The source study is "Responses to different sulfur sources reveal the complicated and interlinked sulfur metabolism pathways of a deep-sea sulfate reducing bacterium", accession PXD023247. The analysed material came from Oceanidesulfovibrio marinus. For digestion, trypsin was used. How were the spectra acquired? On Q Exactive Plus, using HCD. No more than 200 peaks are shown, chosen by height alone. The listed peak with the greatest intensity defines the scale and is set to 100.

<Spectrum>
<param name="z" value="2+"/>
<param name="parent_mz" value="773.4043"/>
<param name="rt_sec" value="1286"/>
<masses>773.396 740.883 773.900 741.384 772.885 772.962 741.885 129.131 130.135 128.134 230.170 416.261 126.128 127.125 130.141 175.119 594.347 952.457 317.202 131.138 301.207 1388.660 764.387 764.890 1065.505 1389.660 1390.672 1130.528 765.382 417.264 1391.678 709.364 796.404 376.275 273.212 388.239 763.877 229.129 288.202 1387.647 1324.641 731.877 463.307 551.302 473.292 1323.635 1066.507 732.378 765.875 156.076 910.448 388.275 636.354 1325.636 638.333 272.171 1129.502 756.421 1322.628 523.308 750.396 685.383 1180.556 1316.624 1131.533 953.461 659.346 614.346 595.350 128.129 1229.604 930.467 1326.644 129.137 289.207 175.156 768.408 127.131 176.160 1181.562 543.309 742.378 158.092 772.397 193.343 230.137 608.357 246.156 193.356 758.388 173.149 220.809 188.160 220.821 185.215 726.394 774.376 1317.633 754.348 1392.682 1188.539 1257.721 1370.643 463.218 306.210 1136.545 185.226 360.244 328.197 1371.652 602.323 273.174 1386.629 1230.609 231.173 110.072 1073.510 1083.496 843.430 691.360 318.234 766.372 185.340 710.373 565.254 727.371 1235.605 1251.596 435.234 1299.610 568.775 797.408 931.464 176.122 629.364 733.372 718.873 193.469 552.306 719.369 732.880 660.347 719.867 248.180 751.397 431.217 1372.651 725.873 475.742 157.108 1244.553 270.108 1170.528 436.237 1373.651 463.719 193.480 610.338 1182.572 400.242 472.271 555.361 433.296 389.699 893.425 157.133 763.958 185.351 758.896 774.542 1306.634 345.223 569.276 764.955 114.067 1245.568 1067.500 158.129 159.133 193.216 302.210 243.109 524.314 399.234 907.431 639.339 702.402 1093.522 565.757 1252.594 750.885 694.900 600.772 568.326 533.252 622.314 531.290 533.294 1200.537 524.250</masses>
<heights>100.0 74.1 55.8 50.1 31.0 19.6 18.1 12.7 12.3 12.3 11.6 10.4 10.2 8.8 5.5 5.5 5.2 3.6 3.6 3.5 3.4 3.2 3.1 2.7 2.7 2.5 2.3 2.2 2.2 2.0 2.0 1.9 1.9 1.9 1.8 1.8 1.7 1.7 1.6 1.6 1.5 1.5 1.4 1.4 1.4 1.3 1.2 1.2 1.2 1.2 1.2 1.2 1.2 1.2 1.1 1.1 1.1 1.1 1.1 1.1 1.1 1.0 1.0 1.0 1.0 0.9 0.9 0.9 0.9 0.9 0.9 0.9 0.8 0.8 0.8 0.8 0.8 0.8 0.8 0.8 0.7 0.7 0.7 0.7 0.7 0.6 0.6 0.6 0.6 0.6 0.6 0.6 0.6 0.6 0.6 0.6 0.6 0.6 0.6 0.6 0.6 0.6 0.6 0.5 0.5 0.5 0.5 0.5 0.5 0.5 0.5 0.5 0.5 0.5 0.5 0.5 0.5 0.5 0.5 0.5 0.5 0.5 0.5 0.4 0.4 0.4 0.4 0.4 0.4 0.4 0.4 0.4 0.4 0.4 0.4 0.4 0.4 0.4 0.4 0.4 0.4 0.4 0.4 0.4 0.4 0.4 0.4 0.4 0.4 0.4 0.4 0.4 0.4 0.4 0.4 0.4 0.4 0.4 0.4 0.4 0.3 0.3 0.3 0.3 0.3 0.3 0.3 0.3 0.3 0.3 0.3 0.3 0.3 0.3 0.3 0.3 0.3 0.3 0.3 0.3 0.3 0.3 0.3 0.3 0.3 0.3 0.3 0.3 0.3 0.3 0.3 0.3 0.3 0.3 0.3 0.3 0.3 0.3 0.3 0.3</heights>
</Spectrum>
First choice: (+229.16)-SVGYNSDMSK(+229.16)
Reliability: very strong, 99%
Modifications: a TMT 6/10/11-plex tag on the N-terminus and a TMT 6/10/11-plex tag on K10; Chemical formula: C60[13C]8H110N14[15N]2O22S; Bonds covered: 8 of 9; Source protein: BMP family ABC transporter substrate-binding protein (DQK91_01575, A0A6P1ZQ49); Termini: one end was not made by the enzyme
What each peak is:
| m/z | ion |
|---|---|
| 376.275 | y1 |
| 463.307 | y2 |
| 594.347 | y3 |
| 796.404 | y5 |
| 910.448 | y6 |
| 1073.510 | y7 |
| 1130.528 | y8 |
| 1229.604 | y9 |
| 317.202 | b1 |
| 473.292 | b3 |
| 636.354 | b4 |
| 750.396 | b5 |
| 952.457 | b7 |
| 1083.496 | b8 |
| 1170.528 | b9 |
| 691.360 | y4-H2O |
| 389.699 | y5-H2O^2+ |
| 893.425 | y6-NH3 |
| 733.372 | b5-NH3 |
| 388.275 | a2 |
| 608.357 | a4 |
| 773.396 | p^2+ |
| 230.170 | cleaved tag |
| 126.128 | tag reporter |
| 127.125 | tag reporter |
| 127.131 | tag reporter |
| 128.129 | tag reporter |
| 128.134 | tag reporter |
| 129.131 | tag reporter |
| 129.137 | tag reporter |
| 130.135 | tag reporter |
| 130.141 | tag reporter |
| 131.138 | tag reporter |
| 231.173 | cleaved tag isotope |
| 595.350 | y3 isotope |
| 751.397 | b5 isotope |
| 773.900 | p^2+ isotope |
| 797.408 | y5 isotope |
| 953.461 | b7 isotope |
| 1131.533 | y8 isotope |
| 1230.609 | y9 isotope |